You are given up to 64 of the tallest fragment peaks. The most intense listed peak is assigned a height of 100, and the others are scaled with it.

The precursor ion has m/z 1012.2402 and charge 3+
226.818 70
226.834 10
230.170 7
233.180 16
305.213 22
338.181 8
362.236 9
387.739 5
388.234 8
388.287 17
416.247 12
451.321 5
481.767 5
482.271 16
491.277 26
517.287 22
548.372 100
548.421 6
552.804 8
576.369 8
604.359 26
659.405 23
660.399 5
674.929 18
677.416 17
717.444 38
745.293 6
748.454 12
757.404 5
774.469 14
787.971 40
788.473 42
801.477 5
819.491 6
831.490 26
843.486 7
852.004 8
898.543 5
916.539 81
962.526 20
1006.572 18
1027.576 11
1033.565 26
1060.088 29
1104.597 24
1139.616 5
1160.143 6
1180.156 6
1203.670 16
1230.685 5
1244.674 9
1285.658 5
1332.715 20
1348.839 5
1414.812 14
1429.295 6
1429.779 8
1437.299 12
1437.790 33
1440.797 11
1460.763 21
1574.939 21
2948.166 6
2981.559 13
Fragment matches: 305.21 whole tag | 362.24 b1 | 451.32 y1 | 491.28 b2 | 548.37 y2 | 576.37 a3 | 604.36 b3 | 659.41 y3-H2O | 674.93 y7(2+) | 677.42 y3 | 717.44 b4 | 748.45 y4 | 774.47 b5 | 787.97 y9(2+) | 788.47 y9(2+) isotope | 819.49 y5 | 831.49 b6 | 843.49 y10-NH3(2+) | 852.00 y10(2+) | 916.54 y6 | 962.53 b7 | 1006.57 prec-NH3(3+) | 1033.57 b8 | 1060.09 b15(2+) | 1104.60 b9 | 1203.67 b10 | 1332.72 b11 | 1348.84 y7 | 1460.76 b12 | 1574.94 y9
Match: (tmtpro)-GEILGGMAAVEQPEK(tmtpro)PAAQ(deam)PK(tmtpro)
Probability: 0.99
Other candidates: n/a
PTMs: a TMTpro tag on the N-terminus, a TMTpro tag on K15, deamidation on Q19 and a TMTpro tag on K21 | Molecular formula: C116[13C]21H227N27[15N]6O40S | Mass error: -0.1 ppm | Cleavages seen: 19 of 20

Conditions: Digestion: trypsin. Measured on Orbitrap Fusion Lumos.